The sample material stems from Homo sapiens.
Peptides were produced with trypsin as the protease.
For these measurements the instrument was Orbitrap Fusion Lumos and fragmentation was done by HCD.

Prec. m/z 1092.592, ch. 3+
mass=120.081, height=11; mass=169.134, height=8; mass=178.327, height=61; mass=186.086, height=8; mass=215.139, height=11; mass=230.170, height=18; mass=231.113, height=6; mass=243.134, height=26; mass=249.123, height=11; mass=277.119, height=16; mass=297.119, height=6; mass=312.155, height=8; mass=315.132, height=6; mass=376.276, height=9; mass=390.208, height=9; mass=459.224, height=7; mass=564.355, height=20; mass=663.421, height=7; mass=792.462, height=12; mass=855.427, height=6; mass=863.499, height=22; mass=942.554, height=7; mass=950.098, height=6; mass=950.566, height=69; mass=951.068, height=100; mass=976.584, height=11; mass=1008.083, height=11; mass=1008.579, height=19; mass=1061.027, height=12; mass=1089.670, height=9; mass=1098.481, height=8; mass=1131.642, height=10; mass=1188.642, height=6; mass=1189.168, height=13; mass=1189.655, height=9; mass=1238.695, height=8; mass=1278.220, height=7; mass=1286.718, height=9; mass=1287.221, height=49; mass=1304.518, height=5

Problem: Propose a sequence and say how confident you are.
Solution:
1. IEFEGQPVDFVDPNK[TMT6plex]QNLIAEVSTK[TMT6plex] | 99%

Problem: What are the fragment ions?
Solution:
120.081	Imm-F
215.139	a_2
230.170	whole tag
243.134	b_2
297.119	internal-EGQ-H2O
312.155	internal-PVD
315.132	internal-EGQ
376.276	y_1
390.208	b_3
459.224	internal-PVDF
564.355	y_3
663.421	y_4
792.462	y_5
863.499	y_6
950.566	y_13^2
951.068	y_13^2 M+1
976.584	y_7
1008.083	y_14^2
1008.579	y_14^2 M+1
1089.670	y_8
1188.642	y_17^2
1278.220	y_19-NH3^2
1286.718	y_19^2